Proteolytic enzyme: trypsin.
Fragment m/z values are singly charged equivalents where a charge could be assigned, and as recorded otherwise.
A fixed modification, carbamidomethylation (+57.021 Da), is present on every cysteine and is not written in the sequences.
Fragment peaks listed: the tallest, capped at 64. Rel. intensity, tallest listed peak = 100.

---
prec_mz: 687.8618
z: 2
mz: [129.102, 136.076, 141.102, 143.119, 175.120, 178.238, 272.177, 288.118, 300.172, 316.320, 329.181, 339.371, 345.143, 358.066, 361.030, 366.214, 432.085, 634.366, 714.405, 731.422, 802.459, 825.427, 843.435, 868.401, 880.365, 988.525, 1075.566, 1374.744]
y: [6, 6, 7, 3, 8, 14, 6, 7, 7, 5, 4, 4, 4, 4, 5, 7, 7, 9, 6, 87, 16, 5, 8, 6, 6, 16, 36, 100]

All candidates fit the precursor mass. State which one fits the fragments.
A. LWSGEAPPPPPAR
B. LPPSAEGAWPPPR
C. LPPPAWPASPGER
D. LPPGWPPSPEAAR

Choice A (LWSGEAPPPPPAR). Per candidate, the matched b and y ions number 8 for A, 1 for B, 1 for C and 1 for D.

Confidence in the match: 0.99
Annotation:
175.12 y1
272.18 a2
300.17 b2
345.14 int SGEA
366.21 y7 2+
634.37 y6
731.42 y7
802.46 y8
988.53 y10
1075.57 y11